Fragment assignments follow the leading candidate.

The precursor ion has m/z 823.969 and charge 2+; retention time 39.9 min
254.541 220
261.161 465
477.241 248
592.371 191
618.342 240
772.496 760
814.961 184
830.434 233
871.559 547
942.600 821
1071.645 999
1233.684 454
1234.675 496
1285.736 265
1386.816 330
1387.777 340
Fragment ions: 772.496 is y7, 871.559 is y8 +V, 942.600 is y9 +A, 1071.645 is y10 +E, 1285.736 is y12 +DV, 261.161 is b2 +FL, 477.241 is b4 +TD, 814.961 is precursor-H2O²⁺
Hits:
* FLTDVEAVLTQAVIK (prob. 99%)
PTMs: none | Elemental formula: C76H127N17O23 | Theoretical neutral mass: 1645.9291 Da | Matched intensity: 63% | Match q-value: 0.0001

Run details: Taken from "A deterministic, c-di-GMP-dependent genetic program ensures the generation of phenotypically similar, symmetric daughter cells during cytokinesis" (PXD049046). The sample analysed here came from Myxococcus xanthus. Sample details: material: cells; treatment: biotin 100 µM and cephalexin 35 µg/ml; time: 4 h; medium: 1% CTT liquid medium; extract: streptavidin enrichment of biotinylated proteins, on-bead tryptic digest. Peptides were generated by digestion with trypsin. For these measurements the instrument was Orbitrap Exploris 480 and fragmentation was done by HCD.